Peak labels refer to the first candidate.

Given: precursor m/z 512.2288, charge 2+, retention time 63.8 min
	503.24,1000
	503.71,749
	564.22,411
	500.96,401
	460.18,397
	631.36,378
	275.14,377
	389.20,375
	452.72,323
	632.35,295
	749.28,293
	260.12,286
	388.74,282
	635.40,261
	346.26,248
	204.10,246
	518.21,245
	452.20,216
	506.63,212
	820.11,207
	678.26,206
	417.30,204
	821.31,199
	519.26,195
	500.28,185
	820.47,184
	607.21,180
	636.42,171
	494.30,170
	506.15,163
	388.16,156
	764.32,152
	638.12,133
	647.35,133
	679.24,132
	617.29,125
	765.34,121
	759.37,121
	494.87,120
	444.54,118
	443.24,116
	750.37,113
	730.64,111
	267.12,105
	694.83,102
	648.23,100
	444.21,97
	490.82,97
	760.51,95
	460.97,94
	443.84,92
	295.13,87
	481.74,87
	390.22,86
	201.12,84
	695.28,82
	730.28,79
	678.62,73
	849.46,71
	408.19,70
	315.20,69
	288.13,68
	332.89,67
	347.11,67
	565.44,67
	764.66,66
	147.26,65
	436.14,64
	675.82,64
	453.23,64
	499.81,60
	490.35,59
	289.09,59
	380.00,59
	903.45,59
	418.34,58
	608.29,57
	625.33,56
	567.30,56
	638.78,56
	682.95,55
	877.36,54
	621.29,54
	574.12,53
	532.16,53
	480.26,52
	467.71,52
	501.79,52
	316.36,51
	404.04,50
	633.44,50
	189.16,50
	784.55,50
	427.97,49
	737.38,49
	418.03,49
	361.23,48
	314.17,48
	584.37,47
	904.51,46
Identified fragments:
147.26	y1
204.10	y2
275.14	y3
346.26	y4
417.30	y5
564.22	y6
635.40	y7
764.32	y8
189.16	b1
260.12	b2
389.20	b3
460.18	b4
607.21	b5
678.26	b6
749.28	b7
820.47	b8
877.36	b9
503.24	p-18(2+)
390.22	b3+i
608.29	b5+i
750.37	b7+i
Candidates:
1. (+27.99)-C(+57.02)AEAFAAAGK, 90%
Modifications: formylation on the N-terminus and carbamidomethylation on C1 | Chemical formula: C43H66N12O15S | Calculated mass: 1022.4491 Da | Share of listed intensity explained: 36% | From protein: Glycerol-3-phosphate dehydrogenase [NAD(+)] (AB1Y20_005393, A0AB34J407) | Location: 293-302 | Organism: Prymnesium parvum | Measured neutral mass: 1022.443 Da | Order taken from the database: none

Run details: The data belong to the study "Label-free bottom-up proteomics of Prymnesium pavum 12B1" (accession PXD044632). organism=Prymnesium parvum. The sample: strain: 12B1; material: lyophilized cell pellet; extract: tryptic peptides (urea/SDS lysate). Protein cleavage by trypsin. Measured on Orbitrap Fusion (CID). Expect fragment mass errors of up to 0.5 m/z.